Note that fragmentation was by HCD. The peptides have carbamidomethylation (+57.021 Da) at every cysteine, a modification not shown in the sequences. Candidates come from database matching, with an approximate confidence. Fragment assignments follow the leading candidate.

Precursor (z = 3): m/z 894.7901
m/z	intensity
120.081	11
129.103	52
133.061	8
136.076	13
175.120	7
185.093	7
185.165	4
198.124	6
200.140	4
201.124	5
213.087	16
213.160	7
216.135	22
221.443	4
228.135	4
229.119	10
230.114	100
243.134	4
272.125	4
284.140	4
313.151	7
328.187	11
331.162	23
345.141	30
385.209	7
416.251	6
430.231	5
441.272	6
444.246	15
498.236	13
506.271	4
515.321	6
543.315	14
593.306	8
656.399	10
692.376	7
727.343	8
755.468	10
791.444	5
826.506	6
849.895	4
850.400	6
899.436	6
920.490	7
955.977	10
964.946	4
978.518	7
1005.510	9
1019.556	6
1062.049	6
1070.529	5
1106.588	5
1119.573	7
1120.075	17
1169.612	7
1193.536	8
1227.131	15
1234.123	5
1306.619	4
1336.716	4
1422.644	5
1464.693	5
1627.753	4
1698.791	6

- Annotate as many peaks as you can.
  230.11: y2
345.14: y3
331.16: b3
216.14: b2
1120.08: b20^2
213.09: y2-17
444.25: b4
1227.13: b22^2
543.32: b5
136.08: imm. Y
498.24: internal PWVD
328.19: internal DIV
656.40: b6
229.12: internal DI
755.47: b7
727.34: y6
133.06: y1
313.15: b3-18
978.52: b18^2
1169.61: b21^2
213.16: internal IV
515.32: a5
441.27: internal DIVL
416.25: a4
198.12: b2-18
826.51: b8
201.12: internal DI-28
1070.53: y19^2
1234.12: y22^2
1422.64: y12
185.17: internal IV-28
284.14: internal PW

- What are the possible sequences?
  SKDIVLVAYSALGSHREEPWVDPN (firm)

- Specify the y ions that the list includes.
  y1, y2, y3, y6, y12, y19 and y22.